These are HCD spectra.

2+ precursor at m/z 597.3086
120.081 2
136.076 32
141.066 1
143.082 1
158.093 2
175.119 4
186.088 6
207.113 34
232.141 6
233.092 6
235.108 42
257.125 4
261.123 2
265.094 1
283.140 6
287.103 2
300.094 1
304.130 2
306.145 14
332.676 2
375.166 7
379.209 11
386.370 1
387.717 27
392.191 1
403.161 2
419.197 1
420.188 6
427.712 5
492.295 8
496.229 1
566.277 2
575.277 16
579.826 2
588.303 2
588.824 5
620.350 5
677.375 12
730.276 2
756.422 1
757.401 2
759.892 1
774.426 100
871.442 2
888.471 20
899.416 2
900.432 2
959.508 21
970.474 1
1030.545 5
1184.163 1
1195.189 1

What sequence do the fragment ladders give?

Converting the precursor at m/z 597.3086 (2+) to neutral mass gives 1192.603 Da.

Reading the y ions from the C-terminus, with water plus a proton (19.018) as the start:
y1 175.119: +156.101 = R
y2 232.141: +57.022 = G
y3 379.209: +147.068 = F
y4 492.295: +113.086 = L/I
y5 620.350: +128.055 = Q
y6 677.375: +57.025 = G
y7 774.426: +97.051 = P
y8 888.471: +114.045 = N
y9 959.508: +71.037 = A
y10 1030.545: +71.037 = A
Between the last y ion and the whole peptide (MH+): 163.06 = Y

Starting from a proton (1.007), the b series reads from the N-terminus:
b2 235.108: +234.101 = a gap consistent with A + Y, or F + S, or H + P
b3 306.145: +71.037 = A
b4 420.188: +114.043 = N

Calculated mass 1192.599 Da; matched peptide YAANPGQLFGR. Caveat: nothing in these steps tells L from I.

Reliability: 99%
Fragment ions: 120.081 (imm F) | 136.076 (imm Y) | 143.082 (AA internal) | 158.093 (y1-NH3) | 175.119 (y1) | 186.088 (AN internal) | 207.113 (a2) | 232.141 (y2) | 235.108 (b2) | 257.125 (AAN internal) | 283.140 (ANP internal) | 306.145 (b3) | 379.209 (y3) | 387.717 (y7^2) | 392.191 (a4) | 403.161 (b4-NH3) | 420.188 (b4) | 492.295 (y4) | 588.303 (p-H2O^2) | 620.350 (y5) | 677.375 (y6) | 757.401 (y7-NH3) | 774.426 (y7) | 871.442 (y8-NH3) | 888.471 (y8) | 959.508 (y9) | 1030.545 (y10)